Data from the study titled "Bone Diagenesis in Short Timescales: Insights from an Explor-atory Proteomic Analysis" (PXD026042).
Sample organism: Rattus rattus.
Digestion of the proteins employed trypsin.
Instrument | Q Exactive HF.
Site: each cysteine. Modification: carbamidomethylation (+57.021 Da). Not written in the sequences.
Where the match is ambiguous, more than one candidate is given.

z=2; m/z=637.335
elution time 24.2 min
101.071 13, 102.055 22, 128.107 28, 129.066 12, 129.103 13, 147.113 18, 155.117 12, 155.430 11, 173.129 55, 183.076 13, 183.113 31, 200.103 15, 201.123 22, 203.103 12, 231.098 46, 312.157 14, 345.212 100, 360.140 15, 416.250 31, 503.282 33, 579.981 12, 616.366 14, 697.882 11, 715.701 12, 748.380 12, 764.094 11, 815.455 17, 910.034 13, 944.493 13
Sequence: VTEEAQISAPTK (0.99)
Molecular formula: C54H92N14O21
Matched intensity: 75%
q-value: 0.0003
Protein match: Collagen alpha-1(XI) chain (Col11a1, P20909)
Protein positions: 75-86
Explained peaks: 101.07 = Imm-Q, 102.06 = Imm-E, 129.10 = y1-H2O, 147.11 = y1, 173.13 = a2, 183.11 = b2-H2O, 200.10 = int AQ, 201.12 = b2, 203.10 = int TE-CO, 231.10 = int TE, 312.16 = b3-H2O, 345.21 = y3, 360.14 = int TEE, 416.25 = y4, 503.28 = y5, 616.37 = y6, 815.46 = y8